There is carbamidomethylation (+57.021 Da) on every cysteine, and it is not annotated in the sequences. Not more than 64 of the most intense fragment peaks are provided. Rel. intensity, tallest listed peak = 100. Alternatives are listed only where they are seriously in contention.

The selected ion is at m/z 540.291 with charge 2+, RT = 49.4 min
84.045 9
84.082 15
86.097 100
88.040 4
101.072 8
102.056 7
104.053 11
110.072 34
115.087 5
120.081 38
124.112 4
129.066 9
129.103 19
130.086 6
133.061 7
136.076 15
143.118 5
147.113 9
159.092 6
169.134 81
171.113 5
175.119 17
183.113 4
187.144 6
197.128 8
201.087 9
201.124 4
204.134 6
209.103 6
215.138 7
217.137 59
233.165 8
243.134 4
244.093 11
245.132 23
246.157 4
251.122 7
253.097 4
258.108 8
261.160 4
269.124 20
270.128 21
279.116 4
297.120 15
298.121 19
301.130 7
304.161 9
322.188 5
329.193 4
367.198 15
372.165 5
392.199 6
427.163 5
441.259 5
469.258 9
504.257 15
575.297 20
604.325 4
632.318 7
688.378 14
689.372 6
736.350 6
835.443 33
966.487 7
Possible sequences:
1. LMFLAHYGK, firm, 99%
Cleavages seen: 8 of 8 | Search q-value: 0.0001 | Protein's organism: Myxococcus xanthus | Neutral mass: 1078.567 Da | Order not fixed by the main ion series: none
Fragment annotation:
84.082	imm(K-NH3)
86.097	imm(L/I)
104.053	imm(M)
110.072	imm(H)
120.081	imm(F)
129.103	y1-H2O
130.086	y1-NH3
136.076	imm(Y)
147.113	y1
204.134	y2
209.103	int(AH)
217.137	a2
233.165	int(FL-CO)
245.132	b2
251.122	int(MF-CO)
261.160	int(FL)
279.116	int(MF)
301.130	int(HY)
322.188	int(LAH)
367.198	y3
372.165	int(AHY)
392.199	b3
469.258	int(FLAH)
504.257	y4
575.297	y5
688.378	y6
835.443	y7
966.487	y8

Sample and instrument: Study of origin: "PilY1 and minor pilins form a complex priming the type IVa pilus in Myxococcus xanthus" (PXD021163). The biological material was derived from Myxococcus xanthus DK 1622. Sample conditions: strain: DK1622 derivative. Protease used: trypsin. Acquisition instrument: Q Exactive.